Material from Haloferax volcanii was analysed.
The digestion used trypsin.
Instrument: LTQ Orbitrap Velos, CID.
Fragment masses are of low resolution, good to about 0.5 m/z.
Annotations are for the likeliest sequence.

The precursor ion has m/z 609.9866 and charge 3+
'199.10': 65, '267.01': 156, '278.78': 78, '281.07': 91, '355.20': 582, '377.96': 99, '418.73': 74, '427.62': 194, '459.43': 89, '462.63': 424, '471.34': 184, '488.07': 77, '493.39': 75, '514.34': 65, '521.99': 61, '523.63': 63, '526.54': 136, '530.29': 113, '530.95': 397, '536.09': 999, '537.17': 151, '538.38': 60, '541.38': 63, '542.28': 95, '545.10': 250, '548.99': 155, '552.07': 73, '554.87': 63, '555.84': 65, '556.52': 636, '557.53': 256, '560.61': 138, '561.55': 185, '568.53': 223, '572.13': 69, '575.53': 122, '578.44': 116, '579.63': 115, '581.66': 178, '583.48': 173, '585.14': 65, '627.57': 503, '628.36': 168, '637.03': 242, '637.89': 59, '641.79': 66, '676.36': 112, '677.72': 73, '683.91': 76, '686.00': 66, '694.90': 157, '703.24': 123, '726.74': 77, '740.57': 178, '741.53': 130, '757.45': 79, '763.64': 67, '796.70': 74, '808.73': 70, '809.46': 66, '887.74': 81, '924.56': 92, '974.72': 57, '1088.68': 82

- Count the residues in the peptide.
  Its length is 16 residues.

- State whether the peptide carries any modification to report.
  No.

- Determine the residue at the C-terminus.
  Arginine, symbol R.

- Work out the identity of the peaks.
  {"y4": 459.43, "y5": 556.52, "y5++": 278.78, "y6": 627.57, "y7": 740.57, "y8": 887.74, "y9": 974.72, "y9++": 488.07, "b8++": 471.34, "b9": 1088.68, "b9++": 545.10, "b11++": 637.03, "b14++": 763.64, "b8-H2O++": 462.63, "b9-H2O++": 536.09, "y5 iso1": 557.53}

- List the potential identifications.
  NREHTSESFIAPGVKR
Est. probability: 99%

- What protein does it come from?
  Ribonuclease P protein component 3 (rnp3, A0A8T5D078), residues 209 to 224.

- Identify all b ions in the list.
  b8, b9, b11 and b14.